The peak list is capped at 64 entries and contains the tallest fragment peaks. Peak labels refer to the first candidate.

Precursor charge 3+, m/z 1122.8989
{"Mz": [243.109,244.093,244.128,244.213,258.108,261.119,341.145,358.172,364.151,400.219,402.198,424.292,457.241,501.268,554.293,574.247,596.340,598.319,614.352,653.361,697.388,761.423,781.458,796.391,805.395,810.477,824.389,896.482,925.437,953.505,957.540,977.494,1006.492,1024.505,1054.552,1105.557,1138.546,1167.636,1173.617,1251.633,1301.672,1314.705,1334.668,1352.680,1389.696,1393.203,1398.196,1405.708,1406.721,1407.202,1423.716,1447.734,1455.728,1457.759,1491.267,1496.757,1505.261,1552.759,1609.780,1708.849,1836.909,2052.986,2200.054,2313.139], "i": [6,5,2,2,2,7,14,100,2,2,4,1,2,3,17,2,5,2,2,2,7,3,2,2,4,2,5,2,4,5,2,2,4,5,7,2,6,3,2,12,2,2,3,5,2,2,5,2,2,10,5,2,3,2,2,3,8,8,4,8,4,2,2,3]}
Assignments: y2 at 261.119, y3 at 358.172, y4 at 457.241, y5 at 554.293, y6 at 653.361, y7 at 781.458, y8 at 896.482, y9 at 953.505, y10 at 1054.552, y11 at 1167.636, y12 at 1314.705, b7 at 574.247, b9 at 824.389, b10 at 925.437, b11 at 1024.505, b12 at 1138.546, b13 at 1251.633, b14 at 1352.680, b15 at 1423.716, b16 at 1552.759, b17 at 1609.780, b17²⁺ at 805.395, b18 at 1708.849, b19 at 1836.909, b21 at 2052.986, b22 at 2200.054, b23 at 2313.139, b28²⁺ at 1407.202, b29²⁺ at 1455.728, b30²⁺ at 1505.261, y2-H2O at 243.109, y2-NH3 at 244.093, y3-NH3 at 341.145, b11-H2O at 1006.492, b14-H2O at 1334.668, b15-H2O at 1405.708, b17-H2O²⁺ at 796.391, b28-H2O²⁺ at 1398.196, b30-NH3²⁺ at 1496.757, internal DK at 244.128, internal AEG at 258.108, internal SEF at 364.151, internal NITA at 400.219, internal TGDK at 402.198, internal KVPV at 424.292, b15-H2O 13C at 1406.721
Leading candidate: DGSSGGIIHTVNITAEGVQSEFITGDKVPVPQN (confidence 99%)
Modifications: none | Elemental formula: C145H232N40O52 | Monoisotopic mass: 3365.6739 Da | Backbone bonds with an ion: 23 of 32 | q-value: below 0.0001 | Protein: proteasome endopeptidase complex (EHI_024470, C4M0I9) | Position in protein: 181-213 | Neutral mass: 3365.675 Da | Order not fixed by the main ion series: D1-I7, I8-H9, S20-E21, Q32-N33

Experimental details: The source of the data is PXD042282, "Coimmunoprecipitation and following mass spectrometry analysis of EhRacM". The sample was prepared from Entamoeba histolytica HM-1:IMSS. Sample conditions: strain: HM-1:IMSS; material: trophozoites; genotype: empty vector (pEhEx-HA mock); treatment: DSP crosslinking; medium: BIS medium; extract: anti-HA co-immunoprecipitation eluate. The peptides come from proteins digested with trypsin. Tandem mass spectra were obtained on Orbitrap Fusion Lumos.